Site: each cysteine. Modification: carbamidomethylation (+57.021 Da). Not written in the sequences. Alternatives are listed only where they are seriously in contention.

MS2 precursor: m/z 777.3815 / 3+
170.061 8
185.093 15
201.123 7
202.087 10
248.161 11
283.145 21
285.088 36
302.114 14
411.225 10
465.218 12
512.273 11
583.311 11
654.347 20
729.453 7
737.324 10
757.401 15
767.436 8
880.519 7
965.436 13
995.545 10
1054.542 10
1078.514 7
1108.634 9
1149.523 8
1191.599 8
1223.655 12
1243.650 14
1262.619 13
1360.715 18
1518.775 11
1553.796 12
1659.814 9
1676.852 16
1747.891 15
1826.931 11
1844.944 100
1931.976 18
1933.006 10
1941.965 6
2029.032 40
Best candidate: WDPSPAGTSAHDLDLIAATYTK
Probability: 99%
PTMs: none
Molecular formula: C104H156N26O35
Calculated mass: 2329.1226 Da
Precursor error: +0.0 ppm
Intensity explained: 62%
Bond coverage: 17 of 21
Residues the ladder does not order: W1-D2, G7-T8, S9-A10, T21-K22
Matched peaks: 185.09 is int(PS), 248.16 is y2+, 302.11 is b2+, 411.23 is y3+, 512.27 is y4+, 583.31 is y5+, 654.35 is y6+, 767.44 is y7+, 880.52 is y8+, 995.55 is y9+, 1108.63 is y10+, 1223.66 is y11+, 1360.72 is y12+, 1518.78 is y14+, 1659.81 is y16-NH3+, 1676.85 is y16+, 1747.89 is y17+, 1826.93 is y18-H2O+, 1844.94 is y18+, 1931.98 is y19+, 2029.03 is y20+

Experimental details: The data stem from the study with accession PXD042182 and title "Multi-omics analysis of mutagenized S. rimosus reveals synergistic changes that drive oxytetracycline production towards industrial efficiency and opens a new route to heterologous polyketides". The sample analysed here came from Streptomyces rimosus subsp. rimosus. The sample: material: cells. Protease for the digest: trypsin. The spectra were recorded on Q Exactive HF. Where isotope peaks gave a fragment's charge, it was converted to its singly charged m/z.